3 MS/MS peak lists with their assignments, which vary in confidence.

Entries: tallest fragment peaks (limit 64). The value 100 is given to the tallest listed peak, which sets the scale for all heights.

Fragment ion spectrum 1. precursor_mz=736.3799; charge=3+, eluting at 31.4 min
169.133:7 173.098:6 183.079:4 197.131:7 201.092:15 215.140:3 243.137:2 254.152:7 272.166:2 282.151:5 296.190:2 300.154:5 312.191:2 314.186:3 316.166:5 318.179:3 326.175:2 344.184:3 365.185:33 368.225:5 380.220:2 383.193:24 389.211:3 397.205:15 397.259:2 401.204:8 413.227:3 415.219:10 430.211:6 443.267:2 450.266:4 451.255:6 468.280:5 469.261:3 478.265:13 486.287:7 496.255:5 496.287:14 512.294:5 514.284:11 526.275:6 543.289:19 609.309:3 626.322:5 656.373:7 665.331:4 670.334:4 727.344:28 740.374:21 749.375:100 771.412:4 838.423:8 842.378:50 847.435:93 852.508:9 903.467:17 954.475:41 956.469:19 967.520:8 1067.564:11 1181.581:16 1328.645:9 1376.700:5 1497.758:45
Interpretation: EAVTLPVPAFN[Deamidated]IINGGSHAGNK (0.50); alternatively EAVTLPVPAFNIIN[Deamidated]GGSHAGNK (0.45)
Peak identities, assuming the first:
| m/z | ion |
|---|---|
| 183.079 | b2-H2O |
| 215.140 | internal TL |
| 272.166 | a3 |
| 300.154 | b3 |
| 312.191 | internal TLP |
| 316.166 | internal PAF |
| 318.179 | y3 |
| 383.193 | b4-H2O |
| 389.211 | y4 |
| 401.204 | b4 |
| 514.284 | b5 |
| 526.275 | y5 |
| 665.331 | y13 2+ |
| 670.334 | y7 |
| 727.344 | y8 |
| 740.374 | y15-H2O 2+ |
| 749.375 | y15 2+ |
| 838.423 | y17-H2O 2+ |
| 847.435 | y17 2+ |
| 954.475 | y10 |
| 1067.564 | y11 |
| 1497.758 | y15 |

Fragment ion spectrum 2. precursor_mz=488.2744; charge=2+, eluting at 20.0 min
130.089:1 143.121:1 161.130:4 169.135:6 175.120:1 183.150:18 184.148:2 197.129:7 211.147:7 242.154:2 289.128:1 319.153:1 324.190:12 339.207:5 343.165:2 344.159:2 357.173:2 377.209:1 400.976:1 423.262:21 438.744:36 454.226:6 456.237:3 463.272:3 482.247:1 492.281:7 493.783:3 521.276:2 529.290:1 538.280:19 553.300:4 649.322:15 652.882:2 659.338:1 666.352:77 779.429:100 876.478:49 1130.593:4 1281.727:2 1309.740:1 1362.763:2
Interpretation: unidentified

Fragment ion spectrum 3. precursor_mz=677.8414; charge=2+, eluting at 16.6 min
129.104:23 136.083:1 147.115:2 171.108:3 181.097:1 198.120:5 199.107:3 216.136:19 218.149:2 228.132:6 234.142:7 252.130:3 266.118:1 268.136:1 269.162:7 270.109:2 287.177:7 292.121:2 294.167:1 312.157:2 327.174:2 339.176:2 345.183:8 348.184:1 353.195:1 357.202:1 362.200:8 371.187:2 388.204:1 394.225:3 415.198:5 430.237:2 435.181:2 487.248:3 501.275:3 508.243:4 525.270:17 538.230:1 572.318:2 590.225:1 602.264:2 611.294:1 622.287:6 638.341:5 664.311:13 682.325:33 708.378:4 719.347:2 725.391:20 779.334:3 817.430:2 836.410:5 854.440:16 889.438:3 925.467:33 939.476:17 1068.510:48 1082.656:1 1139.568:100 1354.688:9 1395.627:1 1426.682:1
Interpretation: SKAE[Methyl]AESLYQSK (0.90)
Peak identities:
| m/z | ion |
|---|---|
| 129.104 | y1-H2O |
| 147.115 | y1 |
| 198.120 | b2-H2O |
| 199.107 | b2-NH3 |
| 216.136 | b2 |
| 234.142 | y2 |
| 269.162 | b3-H2O |
| 287.177 | b3 |
| 345.183 | y3-NH3 |
| 362.200 | y3 |
| 430.237 | b4 |
| 501.275 | b5 |
| 508.243 | y4-NH3 |
| 525.270 | y4 |
| 638.341 | y5 |
| 725.391 | y6 |
| 836.410 | y7-H2O |
| 854.440 | y7 |
| 925.467 | y8 |
| 1068.510 | y9 |
| 1139.568 | y10 |
| 1354.688 | precursor |

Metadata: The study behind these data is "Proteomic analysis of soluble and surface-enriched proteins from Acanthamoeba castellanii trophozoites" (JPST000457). Enzyme: trypsin.